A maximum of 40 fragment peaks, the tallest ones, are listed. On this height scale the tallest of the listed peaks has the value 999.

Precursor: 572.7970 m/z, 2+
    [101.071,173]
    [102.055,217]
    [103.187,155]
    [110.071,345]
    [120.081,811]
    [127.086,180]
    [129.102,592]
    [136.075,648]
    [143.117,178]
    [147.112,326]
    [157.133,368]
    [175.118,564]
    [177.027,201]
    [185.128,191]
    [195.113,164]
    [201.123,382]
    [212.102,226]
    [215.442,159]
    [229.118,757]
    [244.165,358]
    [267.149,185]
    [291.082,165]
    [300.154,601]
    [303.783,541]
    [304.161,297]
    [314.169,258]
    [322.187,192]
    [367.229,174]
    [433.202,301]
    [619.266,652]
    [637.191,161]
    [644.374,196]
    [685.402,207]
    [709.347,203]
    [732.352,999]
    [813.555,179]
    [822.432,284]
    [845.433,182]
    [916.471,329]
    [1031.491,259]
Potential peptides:
#1 LDALLADEER, 99%
Modified residues: none | Mass error: +2.0 ppm | Explained intensity: 41% | Bond coverage: 8 of 9 | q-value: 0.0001 | Taxon: Homo sapiens | Measured neutral mass: 1143.579 Da | Residues whose order the peaks leave open: A6-D7
Fragment matches: {"732.352": "y(6)", "229.118": "b(2)", "619.266": "y(5)", "300.154": "b(3)", "175.118": "y(1)", "201.123": "a(2)", "916.471": "y(8)", "433.202": "y(3)", "304.161": "y(2)", "1031.491": "y(9)", "102.055": "immonium E", "845.433": "y(7)"}

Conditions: The sample under study is from Homo sapiens. Laser capture microdissected tissue, trypsin digestion, peptides eluted in 30% acetonitrile and desalted; UltiMate 3000 RSLC coupled to Q Exactive HF, label-free. Cleaved with trypsin. Instrument: Q Exactive HF, HCD.